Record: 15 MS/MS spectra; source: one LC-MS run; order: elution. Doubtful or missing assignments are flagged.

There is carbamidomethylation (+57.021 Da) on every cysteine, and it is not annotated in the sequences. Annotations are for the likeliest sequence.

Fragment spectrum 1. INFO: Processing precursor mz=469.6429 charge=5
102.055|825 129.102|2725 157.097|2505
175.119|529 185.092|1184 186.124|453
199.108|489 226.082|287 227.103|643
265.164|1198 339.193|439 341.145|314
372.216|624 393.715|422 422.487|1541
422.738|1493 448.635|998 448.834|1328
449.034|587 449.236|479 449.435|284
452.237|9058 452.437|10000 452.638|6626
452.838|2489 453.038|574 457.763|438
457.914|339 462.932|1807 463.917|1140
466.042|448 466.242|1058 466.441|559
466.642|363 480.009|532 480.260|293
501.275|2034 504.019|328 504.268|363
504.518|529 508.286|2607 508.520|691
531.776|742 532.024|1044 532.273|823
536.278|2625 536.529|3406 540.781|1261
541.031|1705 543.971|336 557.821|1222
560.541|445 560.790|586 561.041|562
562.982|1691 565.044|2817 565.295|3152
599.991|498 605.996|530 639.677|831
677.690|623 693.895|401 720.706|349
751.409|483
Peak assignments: immonium E (102.055), a2 (157.097), y1 (175.119), b2 (185.092), y4(2+) (265.164), y8(3+) (339.193), int(PEN) (341.145), y9(3+) (372.216), y6(2+) (393.715), y20(5+) (452.237), y20(5+)+i (452.437), y20(5+)+2i (452.638), y20(5+)+3i (452.838), y7(2+) (457.763), y12(3+) (462.932), parent-18(5+) (466.042), parent-17(5+) (466.242), parent-17(5+)+i (466.441), parent-17(5+)+2i (466.642), y13(3+) (501.275), y8(2+) (508.286), y14(3+) (543.971), y9(2+) (557.821), y15(3+) (562.982), y16(3+) (605.996), y17(3+) (639.677), y18(3+) (677.690), y12(2+) (693.895), y19(3+) (720.706), y13(2+) (751.409)
Rank 1: SPENTEGKDGSKVTKQEPTRR
Estimated probability: 99%

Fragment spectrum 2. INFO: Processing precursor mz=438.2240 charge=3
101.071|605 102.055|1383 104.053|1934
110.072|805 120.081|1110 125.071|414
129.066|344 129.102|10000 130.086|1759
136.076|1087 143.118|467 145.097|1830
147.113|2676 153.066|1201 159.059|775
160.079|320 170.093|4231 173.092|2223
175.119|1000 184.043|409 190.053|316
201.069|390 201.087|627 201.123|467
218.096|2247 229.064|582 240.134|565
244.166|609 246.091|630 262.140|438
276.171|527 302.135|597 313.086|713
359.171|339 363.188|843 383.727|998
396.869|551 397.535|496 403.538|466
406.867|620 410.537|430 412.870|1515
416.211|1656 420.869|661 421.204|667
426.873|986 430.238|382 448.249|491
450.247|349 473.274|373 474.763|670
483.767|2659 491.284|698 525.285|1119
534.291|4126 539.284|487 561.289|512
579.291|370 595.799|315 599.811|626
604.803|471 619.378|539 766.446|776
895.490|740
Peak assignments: immonium E (102.055), immonium M (104.053), immonium F (120.081), y1-18 (129.102), y1-17 (130.086), y1 (147.113), y3-18(2+) (173.092), int(AE) (201.087), a2 (218.096), b2-17 (229.064), b2 (246.091), y2 (262.140), int(FK) (276.171), int(TAE) (302.135), y3 (363.188), y6(2+) (383.727), y7(2+) (448.249), y4-18 (473.274), y8-18(2+) (474.763), y8(2+) (483.767), y4 (491.284), y9-18(2+) (525.285), y9(2+) (534.291), y10(2+) (599.811), y5 (619.378), y6 (766.446), y7 (895.490)
Rank 1: NMTAEFKKTDK
Estimated probability: 99%

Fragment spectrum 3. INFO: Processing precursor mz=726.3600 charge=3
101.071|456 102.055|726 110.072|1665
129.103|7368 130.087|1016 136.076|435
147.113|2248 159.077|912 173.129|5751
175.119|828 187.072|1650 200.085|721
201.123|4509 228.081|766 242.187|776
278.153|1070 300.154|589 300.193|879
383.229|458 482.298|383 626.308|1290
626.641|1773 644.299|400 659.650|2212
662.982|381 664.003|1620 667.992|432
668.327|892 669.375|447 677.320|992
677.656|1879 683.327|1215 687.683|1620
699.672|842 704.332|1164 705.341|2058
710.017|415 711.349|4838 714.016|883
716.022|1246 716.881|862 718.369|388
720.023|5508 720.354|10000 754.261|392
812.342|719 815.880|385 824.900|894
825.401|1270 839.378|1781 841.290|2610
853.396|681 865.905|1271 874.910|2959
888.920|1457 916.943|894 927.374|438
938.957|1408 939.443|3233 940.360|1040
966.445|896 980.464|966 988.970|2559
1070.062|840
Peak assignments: immonium E (102.055), immonium H (110.072), y1-18 (129.103), y1-17 (130.087), y1 (147.113), a2 (173.129), b2 (201.123), y2 (278.153), b3 (300.193), b4-18 (383.229), b5-18 (482.298), y19(3+) (659.650), parent-18(3+) (720.354), y8 (812.342), y16(2+) (839.378), y17(2+) (888.920), y9 (927.374), y18(2+) (939.443), y19-17(2+) (980.464), y19(2+) (988.970)
Rank 1: TVVTVGNKNSHLDGSSSSEMK
Estimated probability: 90%

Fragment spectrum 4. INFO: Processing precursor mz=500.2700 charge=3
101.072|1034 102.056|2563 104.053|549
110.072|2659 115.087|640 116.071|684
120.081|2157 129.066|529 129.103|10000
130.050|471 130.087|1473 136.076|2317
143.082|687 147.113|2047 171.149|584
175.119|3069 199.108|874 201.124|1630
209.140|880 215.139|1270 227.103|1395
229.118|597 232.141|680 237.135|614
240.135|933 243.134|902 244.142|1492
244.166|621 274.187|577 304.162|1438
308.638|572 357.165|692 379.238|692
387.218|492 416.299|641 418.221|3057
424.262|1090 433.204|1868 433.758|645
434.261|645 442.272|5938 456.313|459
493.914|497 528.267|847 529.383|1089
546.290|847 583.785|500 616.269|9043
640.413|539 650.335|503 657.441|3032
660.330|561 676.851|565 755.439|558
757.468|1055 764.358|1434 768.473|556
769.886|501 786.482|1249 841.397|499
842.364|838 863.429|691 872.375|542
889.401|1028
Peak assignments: immonium Q (101.072), immonium E (102.056), y1-18 (129.103), y1-17 (130.087), y1 (147.113), b2 (244.142), b5(2+) (308.638), b6(2+) (357.165), y3 (416.299), y7-17(2+) (433.758), y7-17(2+)+i (434.261), y7(2+) (442.272), y4 (529.383), b5 (616.269), y5-17 (640.413), y5 (657.441), b11(2+) (676.851), y6-18 (768.473), y6 (786.482), b7 (842.364)
Rank 1: SRQEDPEQLRLK
Estimated probability: 90%

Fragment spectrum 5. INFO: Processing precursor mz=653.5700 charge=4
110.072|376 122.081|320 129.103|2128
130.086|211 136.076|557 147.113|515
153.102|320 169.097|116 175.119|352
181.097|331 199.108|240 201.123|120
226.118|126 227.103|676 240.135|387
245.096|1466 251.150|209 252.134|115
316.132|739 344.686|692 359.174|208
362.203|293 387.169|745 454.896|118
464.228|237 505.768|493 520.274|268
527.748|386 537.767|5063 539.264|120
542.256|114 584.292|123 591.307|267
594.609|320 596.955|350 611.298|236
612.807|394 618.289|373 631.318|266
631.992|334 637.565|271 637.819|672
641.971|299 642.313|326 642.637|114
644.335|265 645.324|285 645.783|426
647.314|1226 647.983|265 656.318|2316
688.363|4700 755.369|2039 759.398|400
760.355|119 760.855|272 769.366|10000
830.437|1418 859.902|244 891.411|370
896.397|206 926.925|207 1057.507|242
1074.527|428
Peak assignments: y1-18 (129.103), y1-17 (130.086), y1 (147.113), int(AP) (169.097), int(PE-28) (199.108), int(PE) (227.103), int(AAP) (240.135), int(PM(ox)) (245.096), int(PM(ox)A) (316.132), y7(2+) (344.686), y3 (362.203), int(PM(ox)AA) (387.169), y11-64(2+) (505.768), y5 (520.274), b9(2+) (527.748), y11(2+) (537.767), int(PASASQ) (542.256), b10(2+) (584.292), y6 (591.307), b16(3+) (594.609), b11(2+) (612.807), b17(3+) (618.289), parent-64(4+) (637.565), parent-64(4+)+i (637.819), b18(3+) (641.971), b12-18(2+) (647.314), b12(2+) (656.318), y7 (688.363), y8 (759.398), b14-18(2+) (760.355), b14-17(2+) (760.855), b14(2+) (769.366), y9 (830.437), b16(2+) (891.411), b17(2+) (926.925), y11-17 (1057.507), y11 (1074.527)
Rank 1: RARGPEEEEIGSPEPM(ox)AAPASASQK
Estimated probability: 90%

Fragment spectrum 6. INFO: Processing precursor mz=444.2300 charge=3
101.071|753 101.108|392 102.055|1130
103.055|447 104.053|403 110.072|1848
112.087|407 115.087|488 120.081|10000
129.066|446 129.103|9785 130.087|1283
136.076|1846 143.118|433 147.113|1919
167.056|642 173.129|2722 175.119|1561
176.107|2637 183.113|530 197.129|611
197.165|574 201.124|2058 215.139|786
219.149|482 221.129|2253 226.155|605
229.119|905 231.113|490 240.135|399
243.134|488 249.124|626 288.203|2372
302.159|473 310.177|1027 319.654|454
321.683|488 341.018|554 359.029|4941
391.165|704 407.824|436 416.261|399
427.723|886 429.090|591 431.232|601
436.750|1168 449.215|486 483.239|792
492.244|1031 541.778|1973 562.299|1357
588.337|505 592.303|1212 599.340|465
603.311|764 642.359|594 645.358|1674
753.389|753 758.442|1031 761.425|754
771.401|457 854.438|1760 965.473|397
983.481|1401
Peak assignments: immonium K (101.108), immonium E (102.055), immonium R-17 (112.087), immonium F (120.081), y1-18 (129.103), y1-17 (130.087), immonium Y (136.076), y1 (147.113), a2 (221.129), b2-18 (231.113), b2 (249.124), y2 (310.177), y7(2+) (427.723), int(REY) (449.215), y8-18(2+) (483.239), y8(2+) (492.244), y9(2+) (541.778), y10(2+) (592.303), y6 (753.389), y7 (854.438), y8-18 (965.473), y8 (983.481)
Rank 1: FTVETASREYK
Estimated probability: 90%

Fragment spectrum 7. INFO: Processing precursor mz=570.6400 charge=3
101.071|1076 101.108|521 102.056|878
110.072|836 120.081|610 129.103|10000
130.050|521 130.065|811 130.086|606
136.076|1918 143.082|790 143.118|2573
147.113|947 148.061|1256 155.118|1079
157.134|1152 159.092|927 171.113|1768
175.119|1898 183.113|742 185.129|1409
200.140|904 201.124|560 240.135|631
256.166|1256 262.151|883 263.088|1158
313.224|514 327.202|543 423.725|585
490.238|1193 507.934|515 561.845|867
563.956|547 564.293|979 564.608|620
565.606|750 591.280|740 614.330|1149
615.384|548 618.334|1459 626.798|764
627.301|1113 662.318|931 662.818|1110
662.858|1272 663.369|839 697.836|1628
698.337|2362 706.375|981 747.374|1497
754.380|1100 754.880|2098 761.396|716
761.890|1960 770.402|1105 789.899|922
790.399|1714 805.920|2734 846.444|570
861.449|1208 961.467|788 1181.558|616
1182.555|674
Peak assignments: immonium Q (101.071), immonium K (101.108), immonium H (110.072), y1-18 (129.103), y1-17 (130.086), a2 (143.118), y1 (147.113), b2 (171.113), y2-18 (200.140), y2-17 (201.124), y3-18 (313.224), y11(2+) (614.330), y6 (615.384), y12(2+) (662.858), y13(2+) (706.375), y14-18(2+) (761.396), y14-17(2+) (761.890), y14(2+) (770.402), y15(2+) (805.920), y8 (861.449)
Rank 1: VAQSPHTKMDVANLAK
Estimated probability: 99%

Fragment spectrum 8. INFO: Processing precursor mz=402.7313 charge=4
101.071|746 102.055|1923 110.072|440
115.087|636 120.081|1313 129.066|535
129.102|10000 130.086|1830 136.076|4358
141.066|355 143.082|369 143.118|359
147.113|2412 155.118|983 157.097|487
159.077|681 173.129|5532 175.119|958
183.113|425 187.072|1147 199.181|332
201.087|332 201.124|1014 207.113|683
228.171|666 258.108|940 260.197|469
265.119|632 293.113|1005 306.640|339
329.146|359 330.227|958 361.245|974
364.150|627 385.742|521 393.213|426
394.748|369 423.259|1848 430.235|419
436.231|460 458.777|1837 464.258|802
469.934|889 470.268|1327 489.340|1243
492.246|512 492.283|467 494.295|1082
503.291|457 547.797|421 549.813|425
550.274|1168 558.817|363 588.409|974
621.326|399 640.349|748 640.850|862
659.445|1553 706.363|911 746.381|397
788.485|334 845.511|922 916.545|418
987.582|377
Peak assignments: int(AG-28) (101.071), immonium E (102.055), int(AA-28) (115.087), int(AG) (129.066), y1-18 (129.102), y1-17 (130.086), immonium Y (136.076), int(AA) (143.082), y1 (147.113), int(GE-28) (159.077), a2 (173.129), b2-18 (183.113), int(GE) (187.072), int(EA) (201.087), b2 (201.124), int(VK) (228.171), int(AGE) (258.108), y2 (260.197), int(YE-28) (265.119), int(YE) (293.113), int(EAAG) (329.146), y6(2+) (330.227), y3 (361.245), int(YEA) (364.150), y7-18(2+) (385.742), y7(2+) (394.748), y8(2+) (423.259), y9(2+) (458.777), y13(3+) (469.934), y13(3+)+i (470.268), y4 (489.340), int(KYEA) (492.246), b4 (492.283), y10(2+) (494.295), y11-18(2+) (549.813), y11(2+) (558.817), y5 (588.409), b5 (621.326), y12(2+) (640.349), y12(2+)+i (640.850), y6 (659.445), y7 (788.485), y8 (845.511), y9 (916.545), y10 (987.582)
Rank 1: TVKYEAAGEAVKTLK
Estimated probability: 99%

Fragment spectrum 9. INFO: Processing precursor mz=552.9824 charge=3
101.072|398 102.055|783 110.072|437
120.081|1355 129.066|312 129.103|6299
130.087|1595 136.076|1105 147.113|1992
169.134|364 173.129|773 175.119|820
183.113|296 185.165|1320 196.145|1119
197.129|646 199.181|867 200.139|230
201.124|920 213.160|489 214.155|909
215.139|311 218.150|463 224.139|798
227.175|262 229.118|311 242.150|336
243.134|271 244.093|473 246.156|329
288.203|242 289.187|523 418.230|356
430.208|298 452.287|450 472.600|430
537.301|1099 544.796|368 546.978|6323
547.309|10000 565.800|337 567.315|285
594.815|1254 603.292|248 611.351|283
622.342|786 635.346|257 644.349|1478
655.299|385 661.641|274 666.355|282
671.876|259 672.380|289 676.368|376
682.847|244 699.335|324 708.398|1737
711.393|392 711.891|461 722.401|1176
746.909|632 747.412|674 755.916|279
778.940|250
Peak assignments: a1 (101.072), immonium E (102.055), y1-18 (129.103), y1-17 (130.087), y1 (147.113), y2-18 (200.139), y2-17 (201.124), a2 (214.155), y2 (218.150), b2-18 (224.139), int(DL) (229.118), b2 (242.150), y3 (289.187), y4 (418.230), b4-17 (452.287), y13(3+) (472.600), y10(2+) (537.301), parent-18(3+) (546.978), parent-17(3+) (547.309), b5-17 (567.315), y11(2+) (594.815), b11-18(2+) (611.351), y12-18(2+) (635.346), y12(2+) (644.349), b12-17(2+) (676.368), y13(2+) (708.398), b13-18(2+) (711.393), b13-18(2+)+i (711.891), b14-18(2+) (746.909), b14-18(2+)+i (747.412), b14(2+) (755.916)
Rank 1: QLKVDLAVTRDEAAK
Estimated probability: 99%

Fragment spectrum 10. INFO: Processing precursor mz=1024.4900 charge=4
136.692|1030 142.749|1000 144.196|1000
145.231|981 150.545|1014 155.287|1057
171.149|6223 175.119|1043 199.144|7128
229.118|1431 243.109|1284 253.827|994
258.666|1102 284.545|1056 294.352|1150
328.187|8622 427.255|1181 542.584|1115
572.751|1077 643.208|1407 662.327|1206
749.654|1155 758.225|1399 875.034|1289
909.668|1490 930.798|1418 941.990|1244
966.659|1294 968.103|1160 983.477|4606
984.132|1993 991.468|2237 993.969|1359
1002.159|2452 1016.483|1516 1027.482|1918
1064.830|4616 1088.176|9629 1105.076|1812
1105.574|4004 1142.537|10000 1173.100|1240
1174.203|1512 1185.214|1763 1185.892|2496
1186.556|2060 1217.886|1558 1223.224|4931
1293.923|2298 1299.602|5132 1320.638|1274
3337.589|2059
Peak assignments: a2 (171.149), y1 (175.119), b2 (199.144), int(VE) (229.118), int(NQ) (243.109), b3 (328.187), b4 (427.255), y16(2+) (941.990), y25(3+) (983.477), y28(3+) (1088.176), y29(3+) (1142.537), y20(2+) (1173.100), y30(3+) (1185.214), y31(3+) (1223.224)
Rank 1: VVEVNQYANECAEENHPDLPLIQSKQNEVNAAWER picked at isotope +1
Estimated probability: 80%
Lower-ranked matches: another sequence or form, 20%

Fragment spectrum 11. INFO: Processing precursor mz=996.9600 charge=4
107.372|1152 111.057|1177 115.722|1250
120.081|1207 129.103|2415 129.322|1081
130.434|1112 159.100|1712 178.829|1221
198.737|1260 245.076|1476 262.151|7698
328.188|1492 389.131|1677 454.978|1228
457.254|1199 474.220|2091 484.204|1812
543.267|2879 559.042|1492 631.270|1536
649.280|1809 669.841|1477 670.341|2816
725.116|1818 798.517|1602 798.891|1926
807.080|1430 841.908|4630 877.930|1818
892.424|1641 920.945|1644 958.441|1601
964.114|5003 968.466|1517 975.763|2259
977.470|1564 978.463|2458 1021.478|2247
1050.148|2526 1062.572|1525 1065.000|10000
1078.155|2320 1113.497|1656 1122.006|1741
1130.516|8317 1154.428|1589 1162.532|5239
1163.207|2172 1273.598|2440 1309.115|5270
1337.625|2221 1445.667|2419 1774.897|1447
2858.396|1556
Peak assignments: immonium F (120.081), int(DE) (245.076), y2 (262.151), b4 (389.131), b5-18 (484.204), b6-18 (631.270), b6 (649.280), y12(2+) (669.841), y16(2+) (841.908), y18(2+) (920.945), y20(2+) (1021.478), y30(3+) (1050.148), y21(2+) (1065.000), y22-17(2+) (1122.006), y22(2+) (1130.516), y25(2+) (1309.115), y26(2+) (1337.625)
Rank 1: GSDELFSTCVTNGPFIMSSNSASAAN(deam)GNDSKKFKGDSR
Estimated probability: 85%
Lower-ranked matches: another sequence or form, 15%

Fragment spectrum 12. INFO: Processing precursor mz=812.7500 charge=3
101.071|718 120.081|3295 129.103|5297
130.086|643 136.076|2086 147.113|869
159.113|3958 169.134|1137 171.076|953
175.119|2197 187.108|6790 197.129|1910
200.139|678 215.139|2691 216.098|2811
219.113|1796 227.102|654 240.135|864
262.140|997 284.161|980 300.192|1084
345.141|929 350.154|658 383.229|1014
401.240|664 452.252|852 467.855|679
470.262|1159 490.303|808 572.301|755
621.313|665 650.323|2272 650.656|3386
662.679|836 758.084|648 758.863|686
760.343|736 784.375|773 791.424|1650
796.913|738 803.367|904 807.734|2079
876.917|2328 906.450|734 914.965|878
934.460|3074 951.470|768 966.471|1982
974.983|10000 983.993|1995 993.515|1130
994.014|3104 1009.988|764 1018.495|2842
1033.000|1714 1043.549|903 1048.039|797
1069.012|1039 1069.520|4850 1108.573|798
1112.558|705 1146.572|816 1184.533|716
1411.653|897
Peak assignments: immonium Y (136.076), a2 (159.113), int(PV-28) (169.134), y1 (175.119), b2 (187.108), int(PV) (197.129), int(LT) (215.139), int(SPV) (284.161), b3 (300.192), b4-18 (383.229), b4 (401.240), b5-18 (470.262), y5 (621.313), y14(2+) (784.375), y7 (791.424), y16(2+) (876.917), y8 (906.450), y18-17(2+) (966.471), y18(2+) (974.983), y19-17(2+) (1009.988), y19(2+) (1018.495), y20(2+) (1069.012), y9 (1069.520), y10 (1184.533), y12 (1411.653)
Rank 1: SVLTSPVANGVNLDYDGLGKTCR
Estimated probability: 90%

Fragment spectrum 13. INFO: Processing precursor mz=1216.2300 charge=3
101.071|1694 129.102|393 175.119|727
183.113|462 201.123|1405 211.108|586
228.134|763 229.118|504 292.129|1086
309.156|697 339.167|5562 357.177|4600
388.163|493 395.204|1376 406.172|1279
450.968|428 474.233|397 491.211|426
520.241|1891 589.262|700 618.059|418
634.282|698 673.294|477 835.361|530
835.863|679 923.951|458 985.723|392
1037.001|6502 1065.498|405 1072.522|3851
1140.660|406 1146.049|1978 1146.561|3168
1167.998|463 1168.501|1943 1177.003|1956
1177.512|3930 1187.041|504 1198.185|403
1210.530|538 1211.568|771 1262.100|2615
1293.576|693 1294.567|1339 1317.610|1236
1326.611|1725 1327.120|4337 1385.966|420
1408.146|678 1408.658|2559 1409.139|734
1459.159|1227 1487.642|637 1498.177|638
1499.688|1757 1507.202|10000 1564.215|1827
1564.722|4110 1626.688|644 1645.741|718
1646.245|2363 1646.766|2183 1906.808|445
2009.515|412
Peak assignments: immonium Q (101.071), y1 (175.119), a2 (201.123), b2-18 (211.108), int(VQ) (228.134), b2 (229.118), int(QY) (292.129), b3-18 (339.167), b3 (357.177), int(QQM) (388.163), int(QYN) (406.172), int(PTYE) (491.211), b4 (520.241), b5 (634.282), y16(2+) (923.951), y18(2+) (1037.001), y19(2+) (1072.522), y20(2+) (1146.049), y21(2+) (1211.568), y22(2+) (1262.100), y23-18(2+) (1317.610), y23(2+) (1326.611), y23(2+)+i (1327.120), y24(2+) (1408.146), y26-18(2+) (1498.177), y26(2+) (1507.202), y27(2+) (1564.215), y27(2+)+i (1564.722), y28(2+) (1645.741), y28(2+)+i (1646.245)
Rank 1: EVQYNPTYETMFAPEFGPENPFRTQQMAAPR
Estimated probability: 90%

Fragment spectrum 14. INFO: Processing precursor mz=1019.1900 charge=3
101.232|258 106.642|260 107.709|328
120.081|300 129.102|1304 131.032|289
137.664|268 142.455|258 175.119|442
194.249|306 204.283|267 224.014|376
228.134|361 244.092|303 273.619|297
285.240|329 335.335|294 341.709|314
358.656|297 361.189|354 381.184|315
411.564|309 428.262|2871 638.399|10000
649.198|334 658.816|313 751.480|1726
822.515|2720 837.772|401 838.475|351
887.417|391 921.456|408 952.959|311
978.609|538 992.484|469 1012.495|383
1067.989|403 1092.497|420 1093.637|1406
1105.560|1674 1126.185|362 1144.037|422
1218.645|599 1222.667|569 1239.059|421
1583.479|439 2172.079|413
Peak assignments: immonium F (120.081), y1 (175.119), int(NL) (228.134), int(DQ) (244.092), b3 (361.189), y4 (428.262), y6 (638.399), y7 (751.480), y8 (822.515), b8 (921.456), y10 (978.609), b9 (992.484), y11 (1093.637), b10 (1105.560), b22-17(2+) (1144.037), b11 (1218.645), y12 (1222.667)
Rank 1: KMTEFGNLALIDQDAGQEDGVAIPLPGVR picked at isotope +1
Estimated probability: 75%
Lower-ranked matches: KMTEFGNLALIDQ(deam)DAGQEDGVAIPLPGVR, 5%; KMTEFGNLALIDQDAGQ(deam)EDGVAIPLPGVR, 5%

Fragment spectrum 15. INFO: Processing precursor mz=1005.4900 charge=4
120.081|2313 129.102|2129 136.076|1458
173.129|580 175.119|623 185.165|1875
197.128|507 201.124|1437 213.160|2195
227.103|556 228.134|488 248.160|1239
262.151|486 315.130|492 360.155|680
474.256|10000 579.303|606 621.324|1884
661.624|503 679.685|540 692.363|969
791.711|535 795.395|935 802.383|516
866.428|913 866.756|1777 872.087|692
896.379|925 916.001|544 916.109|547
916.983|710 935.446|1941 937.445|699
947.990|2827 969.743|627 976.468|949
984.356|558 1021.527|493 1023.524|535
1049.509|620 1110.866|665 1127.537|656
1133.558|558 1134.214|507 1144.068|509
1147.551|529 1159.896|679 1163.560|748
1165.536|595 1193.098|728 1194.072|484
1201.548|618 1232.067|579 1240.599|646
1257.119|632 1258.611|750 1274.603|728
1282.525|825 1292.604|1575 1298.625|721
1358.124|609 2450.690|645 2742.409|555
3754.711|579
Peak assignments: immonium F (120.081), y1-18 (129.102), immonium Y (136.076), a2 (185.165), b2 (213.160), int(PE) (227.103), int(NL) (228.134), y2 (248.160), int(NEA) (315.130), int(PFD) (360.155), y4 (474.256), y5 (621.324), y6 (692.363), b21(3+) (872.087), y8 (935.446), b15(2+) (947.990), b28(3+) (1133.558), y10 (1163.560), b20(2+) (1257.119), y11-18 (1274.603), y11 (1292.604), b21-18(2+) (1298.625), b31-17 (3754.711)
Rank 1: IVEYEKEM(ox)EKMKNLIPFDQMTIEDLNEAFPETK
Estimated probability: 45%
Lower-ranked matches: IVEYEKEMEKM(ox)KNLIPFDQMTIEDLNEAFPETK, 35%; IVEYEKEMEKMKNLIPFDQM(ox)TIEDLNEAFPETK, 10%
The site of the modification is ambiguous.

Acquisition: The sample was obtained from Homo sapiens. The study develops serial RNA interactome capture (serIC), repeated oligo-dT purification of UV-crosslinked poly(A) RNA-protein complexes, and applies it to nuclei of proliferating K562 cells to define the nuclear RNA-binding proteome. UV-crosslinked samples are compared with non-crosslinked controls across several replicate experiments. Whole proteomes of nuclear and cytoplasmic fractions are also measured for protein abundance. Experimental condition: strain: K562; material: nuclear fraction; extract: total protein; method: nanoLC-MS/MS Q Exactive Plus, data-dependent. enzyme=trypsin. Peptides were fragmented with HCD.